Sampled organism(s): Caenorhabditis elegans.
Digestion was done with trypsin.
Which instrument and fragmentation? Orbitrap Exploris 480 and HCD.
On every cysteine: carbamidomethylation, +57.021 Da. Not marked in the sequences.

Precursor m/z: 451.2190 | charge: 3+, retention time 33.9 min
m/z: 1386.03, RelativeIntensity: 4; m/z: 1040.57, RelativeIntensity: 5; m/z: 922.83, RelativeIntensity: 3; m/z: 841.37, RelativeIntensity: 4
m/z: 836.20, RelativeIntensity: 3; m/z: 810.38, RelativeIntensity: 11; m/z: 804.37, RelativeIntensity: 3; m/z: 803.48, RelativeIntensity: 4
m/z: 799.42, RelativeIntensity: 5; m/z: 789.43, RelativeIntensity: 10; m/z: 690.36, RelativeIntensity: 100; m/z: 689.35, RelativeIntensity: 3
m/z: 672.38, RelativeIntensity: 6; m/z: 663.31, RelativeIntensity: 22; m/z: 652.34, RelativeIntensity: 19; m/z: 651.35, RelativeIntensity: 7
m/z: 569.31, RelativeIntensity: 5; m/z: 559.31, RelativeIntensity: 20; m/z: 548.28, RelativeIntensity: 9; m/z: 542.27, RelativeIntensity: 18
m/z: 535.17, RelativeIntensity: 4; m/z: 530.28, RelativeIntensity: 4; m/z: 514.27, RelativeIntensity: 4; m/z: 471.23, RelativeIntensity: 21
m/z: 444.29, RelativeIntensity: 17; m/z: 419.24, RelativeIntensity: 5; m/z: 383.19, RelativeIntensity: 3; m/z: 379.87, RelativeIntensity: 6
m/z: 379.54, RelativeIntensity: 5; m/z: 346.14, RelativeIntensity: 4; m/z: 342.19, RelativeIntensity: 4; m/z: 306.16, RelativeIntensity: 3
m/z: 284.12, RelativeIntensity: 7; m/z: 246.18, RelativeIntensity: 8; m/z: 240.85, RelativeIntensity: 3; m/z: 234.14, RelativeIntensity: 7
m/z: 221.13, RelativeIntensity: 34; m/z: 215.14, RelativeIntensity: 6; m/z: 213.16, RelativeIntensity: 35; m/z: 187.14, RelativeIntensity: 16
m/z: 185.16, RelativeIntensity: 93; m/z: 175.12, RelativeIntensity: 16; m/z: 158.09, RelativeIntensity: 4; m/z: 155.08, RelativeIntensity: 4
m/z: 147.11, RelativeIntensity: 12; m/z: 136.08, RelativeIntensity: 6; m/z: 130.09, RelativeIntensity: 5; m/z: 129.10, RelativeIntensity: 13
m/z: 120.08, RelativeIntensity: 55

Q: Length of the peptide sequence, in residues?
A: 11 residues.

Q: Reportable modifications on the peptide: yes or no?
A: No, none to report.

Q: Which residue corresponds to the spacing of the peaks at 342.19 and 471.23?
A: The step is 129.04; glutamate (E) has residue mass 129.04 and matches it.

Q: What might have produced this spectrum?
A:
1. RANEAFDELMR - very high, 99%

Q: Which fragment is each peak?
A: 120.08 immonium F, 158.09 y1-17, 175.12 y1, 306.16 y2, 342.19 b3, 419.24 y3, 471.23 b4, 514.27 a5, 530.28 y4-18, 542.27 b5, 548.28 y4, 663.31 y5, 804.37 b7, 810.38 y6

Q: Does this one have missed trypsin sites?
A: Uncut after R1; total 1.